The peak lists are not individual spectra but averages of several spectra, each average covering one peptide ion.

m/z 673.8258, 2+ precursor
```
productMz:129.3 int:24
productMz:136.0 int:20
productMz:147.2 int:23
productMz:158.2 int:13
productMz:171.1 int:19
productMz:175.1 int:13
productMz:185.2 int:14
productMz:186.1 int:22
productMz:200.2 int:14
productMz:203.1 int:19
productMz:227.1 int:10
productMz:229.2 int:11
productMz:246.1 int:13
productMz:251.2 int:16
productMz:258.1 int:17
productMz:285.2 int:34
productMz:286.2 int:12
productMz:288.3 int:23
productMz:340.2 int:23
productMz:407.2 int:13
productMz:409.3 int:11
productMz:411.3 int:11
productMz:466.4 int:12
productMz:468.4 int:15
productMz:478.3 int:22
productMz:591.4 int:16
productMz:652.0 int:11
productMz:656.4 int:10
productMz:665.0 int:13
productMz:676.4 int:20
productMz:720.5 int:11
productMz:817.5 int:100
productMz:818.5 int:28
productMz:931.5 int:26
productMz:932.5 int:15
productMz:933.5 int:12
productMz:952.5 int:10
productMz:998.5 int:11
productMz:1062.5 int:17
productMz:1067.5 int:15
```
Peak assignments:
147.2: y1
171.1: b2
285.2: b3
407.2: y3
409.3: y7++
466.4: y8++
478.3: y4
591.4: y5
665.0: p-H2O++
720.5: y6
817.5: y7
818.5: y7 13C
931.5: y8
932.5: y8 13C
1062.5: y9
Possible identities:
1) LGNMNPEIAMEK, probability 0.99
PTMs: none; Calculated monoisotopic mass: 1345.6370 Da; Matched intensity: 49%; Order not shown by the fragments: L1-G2, M10-E11

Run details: Species sampled: Zea mays. Fragmentation was carried out by HCD. The fragment scans are low resolution (about ±0.5 m/z).